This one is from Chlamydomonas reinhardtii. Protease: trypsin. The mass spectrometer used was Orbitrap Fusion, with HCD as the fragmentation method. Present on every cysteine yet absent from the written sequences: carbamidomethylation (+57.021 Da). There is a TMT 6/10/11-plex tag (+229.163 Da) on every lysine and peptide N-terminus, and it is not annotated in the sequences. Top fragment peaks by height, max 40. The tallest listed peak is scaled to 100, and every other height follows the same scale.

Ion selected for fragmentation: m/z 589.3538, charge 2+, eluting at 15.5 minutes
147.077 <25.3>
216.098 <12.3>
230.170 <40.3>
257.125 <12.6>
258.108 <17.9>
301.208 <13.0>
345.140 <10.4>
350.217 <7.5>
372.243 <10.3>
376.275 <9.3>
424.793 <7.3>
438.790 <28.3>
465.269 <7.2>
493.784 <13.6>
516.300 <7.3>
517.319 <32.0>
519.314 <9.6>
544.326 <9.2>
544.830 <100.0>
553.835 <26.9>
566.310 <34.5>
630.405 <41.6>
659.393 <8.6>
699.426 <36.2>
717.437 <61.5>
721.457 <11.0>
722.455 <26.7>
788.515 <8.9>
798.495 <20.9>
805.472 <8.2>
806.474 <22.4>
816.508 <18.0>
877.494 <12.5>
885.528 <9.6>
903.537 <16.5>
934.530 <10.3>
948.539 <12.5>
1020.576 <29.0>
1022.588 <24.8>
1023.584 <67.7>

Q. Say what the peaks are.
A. 230.170 -> cleaved tag; 301.208 -> b1; 372.243 -> b2; 438.790 -> b4^2; 519.314 -> b3; 544.830 -> b6^2; 659.393 -> y4; 877.494 -> y6

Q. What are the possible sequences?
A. AAFKPDA
Est. probability: 90%
Alternative assignments: none in contention

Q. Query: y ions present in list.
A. y4 and y6.

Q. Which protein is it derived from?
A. Uncharacterized protein (CHLRE_16g670973v5, A8JBE2), residues 208 to 214.